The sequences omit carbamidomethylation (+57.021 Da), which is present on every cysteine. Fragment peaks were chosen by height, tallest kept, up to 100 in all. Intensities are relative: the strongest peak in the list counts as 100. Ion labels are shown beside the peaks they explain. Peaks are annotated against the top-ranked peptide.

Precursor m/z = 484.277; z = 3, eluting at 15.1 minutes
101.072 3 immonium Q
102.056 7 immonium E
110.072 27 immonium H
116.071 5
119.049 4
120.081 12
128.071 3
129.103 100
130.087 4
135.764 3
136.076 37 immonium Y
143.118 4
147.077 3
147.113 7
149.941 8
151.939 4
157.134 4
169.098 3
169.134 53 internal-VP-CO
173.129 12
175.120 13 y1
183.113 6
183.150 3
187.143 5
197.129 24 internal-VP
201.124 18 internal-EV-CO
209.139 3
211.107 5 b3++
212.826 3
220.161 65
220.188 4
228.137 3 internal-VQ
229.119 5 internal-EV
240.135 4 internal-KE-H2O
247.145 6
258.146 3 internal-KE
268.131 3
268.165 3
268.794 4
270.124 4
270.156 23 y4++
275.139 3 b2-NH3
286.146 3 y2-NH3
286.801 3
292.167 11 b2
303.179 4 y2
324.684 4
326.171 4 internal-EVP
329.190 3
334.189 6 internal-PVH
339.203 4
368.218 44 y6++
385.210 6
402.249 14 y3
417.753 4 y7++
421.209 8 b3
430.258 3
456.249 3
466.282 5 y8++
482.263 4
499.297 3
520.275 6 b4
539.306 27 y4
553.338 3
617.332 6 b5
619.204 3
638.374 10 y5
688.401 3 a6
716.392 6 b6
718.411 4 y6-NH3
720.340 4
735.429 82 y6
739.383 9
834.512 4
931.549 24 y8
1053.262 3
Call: YKEVPVPVHVQR
How sure: 0.99
Not ruled out: none
Formula: C67H107N19O17; Bonds covered: 10 of 11; Protein: Alveolin domain containing intermediate filament IMC4 (BN1205_024040, A0A0F7UX90); Residues the ladder does not order: Y1-K2

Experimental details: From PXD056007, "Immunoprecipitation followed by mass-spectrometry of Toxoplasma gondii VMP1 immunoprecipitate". The sample originates from Toxoplasma gondii RH. Digestion enzyme: trypsin. Acquired on Q Exactive HF with HCD.